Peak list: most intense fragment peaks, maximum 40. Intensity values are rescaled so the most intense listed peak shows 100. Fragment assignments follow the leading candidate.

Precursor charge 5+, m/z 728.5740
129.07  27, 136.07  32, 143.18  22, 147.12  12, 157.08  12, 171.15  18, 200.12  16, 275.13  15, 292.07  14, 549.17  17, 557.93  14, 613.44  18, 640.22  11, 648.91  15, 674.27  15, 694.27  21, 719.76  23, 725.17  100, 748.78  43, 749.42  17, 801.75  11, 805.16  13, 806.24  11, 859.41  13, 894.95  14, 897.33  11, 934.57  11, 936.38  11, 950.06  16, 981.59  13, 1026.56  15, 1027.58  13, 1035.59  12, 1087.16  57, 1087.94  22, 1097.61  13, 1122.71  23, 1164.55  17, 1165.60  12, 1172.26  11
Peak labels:
147.12 y(1) +K
275.13 y(2) +Q
694.27 y(13)^2+
894.95 y(16)^2+ +WSK
1087.16 y(20)^2+
1122.71 y(21)^2+ +A
748.78 y(21)^3+
1172.26 y(22)^2+ +V
981.59 y(28)^3+
157.08 b(2) +VG
1026.56 b(10)
1097.61 b(11) +A
549.17 b(11)^2+
613.44 b(12)^2+ +Q
648.91 b(13)^2+ +A
129.07 a(2) or y(1)-18
897.33 b(9) or b(26)^3+
Interpretation: VGSSLRPSLEAQAVAPSAEWSKPPRSSSSAVEDQK, probable
Modifications: none | Calculated monoisotopic mass: 3637.8336 Da | Precursor error: +0.0 ppm | Matched intensity: 43% | Backbone bonds with an ion: 12 of 34 | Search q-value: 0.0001 | Observed mass: 3637.834 Da

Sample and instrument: This one is from Mus musculus. Recorded for this sample: strain: Swiss; material: brain synaptic membrane fraction; time: postnatal day 15; extract: co-immunoprecipitation, on-bead tryptic digest. The proteins were cleaved with trypsin. Instrument used: Orbitrap Fusion. Fragmentation used: HCD. Low-resolution MS/MS; allow 0.5 m/z on fragment masses.